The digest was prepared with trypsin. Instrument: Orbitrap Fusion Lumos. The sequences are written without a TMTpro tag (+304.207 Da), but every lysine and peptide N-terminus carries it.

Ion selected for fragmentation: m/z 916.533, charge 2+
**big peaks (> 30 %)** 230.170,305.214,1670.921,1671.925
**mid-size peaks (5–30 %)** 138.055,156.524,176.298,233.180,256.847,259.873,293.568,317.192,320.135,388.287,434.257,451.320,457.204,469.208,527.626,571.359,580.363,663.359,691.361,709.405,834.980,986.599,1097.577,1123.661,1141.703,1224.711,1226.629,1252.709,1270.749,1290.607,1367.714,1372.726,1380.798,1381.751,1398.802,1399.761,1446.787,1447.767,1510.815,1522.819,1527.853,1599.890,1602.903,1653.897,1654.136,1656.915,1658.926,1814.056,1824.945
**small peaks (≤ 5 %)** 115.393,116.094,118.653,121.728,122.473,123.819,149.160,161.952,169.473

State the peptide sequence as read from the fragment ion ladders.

Precursor: m/z 916.533; charge: 2+; neutral mass: 1831.051 Da.

y-ion series, C-terminus onward, starting at 19.018 (water plus a proton):
y1 451.320: +432.302 = K(+304.21)
y2 580.363: +129.043 = E
y3 709.405: +129.042 = E
y4 1141.703: +432.298 = K(+304.21)
y5 1270.749: +129.046 = E
y6 1398.802: +128.053 = Q
Subtract the last y ion from the whole peptide (MH+): 433.26 = E with the terminal +304.21

For the b series, read from the N-terminus and start from a proton (1.007):
b1 434.257: +433.250 = E with the terminal +304.21
b3 691.361: +257.104 = possibly A + W, or E + Q (order not shown)
b4 1123.661: +432.300 = K(+304.21)
b5 1252.709: +129.048 = E
b6 1381.751: +129.042 = E
Step from the final b ion to the whole peptide (MH+ - H2O): 432.30 = K(+304.21)

We match the spectrum to EQEKEEK, calculated mass 1831.051 Da.

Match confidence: secure, 99%
Ion assignments: 305.214 whole tag | 434.257 b1 | 451.320 y1 | 571.359 y4++ | 580.363 y2 | 663.359 a3 | 691.361 b3 | 709.405 y3 | 1123.661 b4 | 1141.703 y4 | 1224.711 a5 | 1252.709 b5 | 1270.749 y5 | 1380.798 y6-H2O | 1381.751 b6 | 1398.802 y6